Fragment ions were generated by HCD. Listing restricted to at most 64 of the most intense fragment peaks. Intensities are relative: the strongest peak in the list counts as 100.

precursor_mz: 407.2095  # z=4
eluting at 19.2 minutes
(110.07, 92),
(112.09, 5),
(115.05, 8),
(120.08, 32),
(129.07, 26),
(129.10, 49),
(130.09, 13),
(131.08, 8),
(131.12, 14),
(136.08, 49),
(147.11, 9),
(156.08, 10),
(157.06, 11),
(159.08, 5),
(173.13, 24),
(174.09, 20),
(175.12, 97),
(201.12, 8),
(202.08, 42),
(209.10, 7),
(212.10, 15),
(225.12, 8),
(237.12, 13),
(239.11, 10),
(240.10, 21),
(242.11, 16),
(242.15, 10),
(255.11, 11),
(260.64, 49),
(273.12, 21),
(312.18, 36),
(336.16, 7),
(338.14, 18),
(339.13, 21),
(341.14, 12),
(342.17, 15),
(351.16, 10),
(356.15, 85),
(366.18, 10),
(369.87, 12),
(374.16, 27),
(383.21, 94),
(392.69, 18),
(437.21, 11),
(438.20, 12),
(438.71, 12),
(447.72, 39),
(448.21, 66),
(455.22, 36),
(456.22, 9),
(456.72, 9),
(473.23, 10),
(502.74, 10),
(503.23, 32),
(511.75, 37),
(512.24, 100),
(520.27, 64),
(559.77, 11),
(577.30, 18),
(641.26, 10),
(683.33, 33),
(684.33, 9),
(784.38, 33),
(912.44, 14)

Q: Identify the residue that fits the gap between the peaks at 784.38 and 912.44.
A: Gap: 128.06 | Match: glutamine (Q) | Residue mass: 128.06

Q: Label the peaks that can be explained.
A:
- y8-NH3^2+, 512.24
- y1, 175.12
- y3, 383.21
- H immonium, 110.07
- b4-H2O, 356.15
- y7-NH3^2+, 448.21
- y4, 520.27
- Y immonium, 136.08
- y4^2+, 260.64
- b2, 202.08
- y7-H2O^2+, 447.72
- y8-H2O^2+, 511.75
- b5-H2O, 455.22
- y2, 312.18
- y5, 683.33
- y6, 784.38
- b4, 374.16
- internal-TV-CO, 173.13
- b3, 273.12
- a2, 174.09
- y6^2+, 392.69
- y9^2+, 577.30
- y5^2+, 342.17
- y7, 912.44
- b3-H2O, 255.11
- internal-LQ, 242.15
- b5, 473.23
- y7^2+, 456.72
- internal-TV, 201.12
- internal-SA-CO, 131.08
- internal-HA, 209.10
- R-NH3 immonium, 112.09
- internal-SA, 159.08

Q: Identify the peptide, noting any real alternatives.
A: NSATVLQQTYHAHR (0.99)